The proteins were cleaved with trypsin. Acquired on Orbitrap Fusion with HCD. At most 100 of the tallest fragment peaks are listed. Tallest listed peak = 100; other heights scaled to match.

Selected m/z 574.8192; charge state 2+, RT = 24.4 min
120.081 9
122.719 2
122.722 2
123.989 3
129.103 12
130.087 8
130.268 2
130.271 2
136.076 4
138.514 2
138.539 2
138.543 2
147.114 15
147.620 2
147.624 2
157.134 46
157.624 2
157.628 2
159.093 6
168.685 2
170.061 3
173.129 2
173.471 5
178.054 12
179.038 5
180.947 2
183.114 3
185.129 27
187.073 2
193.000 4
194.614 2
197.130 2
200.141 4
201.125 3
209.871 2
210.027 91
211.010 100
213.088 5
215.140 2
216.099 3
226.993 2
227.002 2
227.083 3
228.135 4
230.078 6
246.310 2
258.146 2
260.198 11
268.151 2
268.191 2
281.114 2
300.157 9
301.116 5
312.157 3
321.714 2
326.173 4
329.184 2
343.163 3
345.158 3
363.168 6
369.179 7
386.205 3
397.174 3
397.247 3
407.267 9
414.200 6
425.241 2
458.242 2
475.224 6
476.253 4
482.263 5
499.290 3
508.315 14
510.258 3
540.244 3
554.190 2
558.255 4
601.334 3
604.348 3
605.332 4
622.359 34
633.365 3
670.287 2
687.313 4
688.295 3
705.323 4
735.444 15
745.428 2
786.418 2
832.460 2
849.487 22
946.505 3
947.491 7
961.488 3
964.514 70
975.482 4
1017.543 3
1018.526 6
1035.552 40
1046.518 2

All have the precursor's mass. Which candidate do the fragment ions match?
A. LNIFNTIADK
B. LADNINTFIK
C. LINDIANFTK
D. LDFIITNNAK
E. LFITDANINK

LADNINTFIK, choice B. Matched b and y ions per candidate: 3 for A, 12 for B, 2 for C, 2 for D and 2 for E.

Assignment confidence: near certain, 99%
Peak labels:
147.114 → y1+
260.198 → y2+
407.267 → y3+
508.315 → y4+
622.359 → y5+
735.444 → y6+
849.487 → y7+
964.514 → y8+
1035.552 → y9+
185.129 → b2+
300.157 → b3+
414.200 → b4+
129.103 → y1-H2O+
130.087 → y1-NH3+
604.348 → y5-H2O+
605.332 → y5-NH3+
832.460 → y7-NH3+
946.505 → y8-H2O+
947.491 → y8-NH3+
1017.543 → y9-H2O+
1018.526 → y9-NH3+
397.174 → b4-NH3+
510.258 → b5-NH3+
157.134 → a2+
386.205 → a4+
187.073 → AD internal
200.141 → NI-CO internal
216.099 → NT internal
228.135 → NI internal
230.078 → DN internal
301.116 → ADN internal
329.184 → INT internal
343.163 → DNI internal
345.158 → NTF-H2O internal
363.168 → NTF internal
476.253 → INTF internal
120.081 → Imm-F